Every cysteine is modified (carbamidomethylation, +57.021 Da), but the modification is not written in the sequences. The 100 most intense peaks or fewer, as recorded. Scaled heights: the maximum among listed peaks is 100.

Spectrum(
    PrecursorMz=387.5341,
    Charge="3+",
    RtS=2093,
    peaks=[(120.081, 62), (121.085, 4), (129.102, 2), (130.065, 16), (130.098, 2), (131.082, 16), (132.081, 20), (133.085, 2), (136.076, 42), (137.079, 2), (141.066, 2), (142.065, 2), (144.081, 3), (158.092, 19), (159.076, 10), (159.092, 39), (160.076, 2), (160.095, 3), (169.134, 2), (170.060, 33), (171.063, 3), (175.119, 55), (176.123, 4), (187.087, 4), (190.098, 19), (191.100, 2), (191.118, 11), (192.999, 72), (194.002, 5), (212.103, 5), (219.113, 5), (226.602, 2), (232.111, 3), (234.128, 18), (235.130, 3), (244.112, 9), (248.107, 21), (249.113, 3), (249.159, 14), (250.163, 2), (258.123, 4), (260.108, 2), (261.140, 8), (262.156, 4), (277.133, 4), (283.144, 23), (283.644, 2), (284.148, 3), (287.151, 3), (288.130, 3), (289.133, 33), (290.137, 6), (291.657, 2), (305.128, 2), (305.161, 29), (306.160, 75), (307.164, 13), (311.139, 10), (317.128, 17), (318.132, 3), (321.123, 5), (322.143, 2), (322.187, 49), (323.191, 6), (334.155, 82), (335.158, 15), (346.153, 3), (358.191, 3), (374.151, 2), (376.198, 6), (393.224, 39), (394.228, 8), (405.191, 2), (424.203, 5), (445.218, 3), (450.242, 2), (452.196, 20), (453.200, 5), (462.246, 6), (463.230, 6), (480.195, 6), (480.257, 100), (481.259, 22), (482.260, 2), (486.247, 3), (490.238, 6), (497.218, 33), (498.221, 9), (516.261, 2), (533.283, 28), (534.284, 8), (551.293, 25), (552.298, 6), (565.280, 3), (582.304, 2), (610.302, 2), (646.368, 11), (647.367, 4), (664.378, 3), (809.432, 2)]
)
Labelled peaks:
175.12 → y1 +R
322.19 → y2 +F
393.22 → y3 +A
480.26 → y4 +S
551.29 → y5 +A
664.38 → y6 +I
334.16 → b2 +WF
497.22 → b3 +Y
610.30 → b4 +I
158.09 → y1-17
305.16 → y2-17
376.20 → y3-17
462.25 → y4-18
463.23 → y4-17
533.28 → y5-18
646.37 → y6-18
809.43 → y7-18
306.16 → a2
582.30 → a4
131.08 → internal AS-28
141.07 → internal AS-18
159.08 → internal AS
191.12 → internal AF-28
219.11 → internal AF
283.14 → internal FY-28
311.14 → internal FY
120.08 → immonium F
136.08 → immonium Y
159.09 → immonium W
121.09 → immonium F M+1
137.08 → immonium Y M+1
160.10 → immonium W M+1
176.12 → y1 M+1
284.15 → internal FY-28 M+1
307.16 → a2 M+1
323.19 → y2 M+1
335.16 → b2 M+1
394.23 → y3 M+1
481.26 → y4 M+1
482.26 → y4 M+2
498.22 → b3 M+1
534.28 → y5-18 M+1
552.30 → y5 M+1
647.37 → y6-18 M+1
ID: WFYIASAFR [0.99]
Mods: none | Formula: C59H77N13O12 | Calculated monoisotopic mass: 1159.5815 Da | Intensity explained: 68% | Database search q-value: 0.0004 | Precursor neutral mass: 1159.580 Da

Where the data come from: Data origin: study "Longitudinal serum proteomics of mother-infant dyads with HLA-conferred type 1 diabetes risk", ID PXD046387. Organism(s): Homo sapiens. Serum diluted in 8 M urea, reduced (DTT), alkylated (IAA), trypsin digested, SepPak desalted; 500 ng on EASY-nLC 1200 with 40 cm C18 column, Q Exactive HF, data-dependent top-15 HCD. Recorded for this sample: material: serum; clinical group: HLA-conferred type 1 diabetes risk; time: time of delivery. Digestion: trypsin. The fragmentation method was HCD, and the measurements were made on Q Exactive HF.